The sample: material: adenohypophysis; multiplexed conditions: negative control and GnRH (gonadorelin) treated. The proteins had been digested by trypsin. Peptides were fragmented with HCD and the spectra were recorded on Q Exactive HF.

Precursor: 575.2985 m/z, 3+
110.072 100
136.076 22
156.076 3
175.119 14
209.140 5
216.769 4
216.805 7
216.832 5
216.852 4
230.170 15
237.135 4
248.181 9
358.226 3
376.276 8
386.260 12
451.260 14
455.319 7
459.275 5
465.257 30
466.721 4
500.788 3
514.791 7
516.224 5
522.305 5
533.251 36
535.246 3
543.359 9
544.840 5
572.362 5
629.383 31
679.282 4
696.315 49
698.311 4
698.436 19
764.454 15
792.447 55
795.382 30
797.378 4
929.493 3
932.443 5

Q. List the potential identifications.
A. [+229.1629]-QTLGYHVYPTC[+57.0215]R [0.99]

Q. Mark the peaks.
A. 175.119 = y1, 533.251 = y4, 696.315 = y5, 795.382 = y6, 932.443 = y7, 466.721 = y7++, 358.226 = b1, 459.275 = b2, 572.362 = b3, 629.383 = b4, 792.447 = b5, 465.257 = b6++, 514.791 = b7++, 516.224 = y4-NH3, 679.282 = y5-NH3, 764.454 = a5, 209.140 = internal HV-CO, 237.135 = internal HV, 110.072 = imm H, 136.076 = imm Y, 230.170 = whole tag

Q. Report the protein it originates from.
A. Nardilysin (Nrdc, P47245), residues 967 to 978.

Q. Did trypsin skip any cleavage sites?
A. There are none.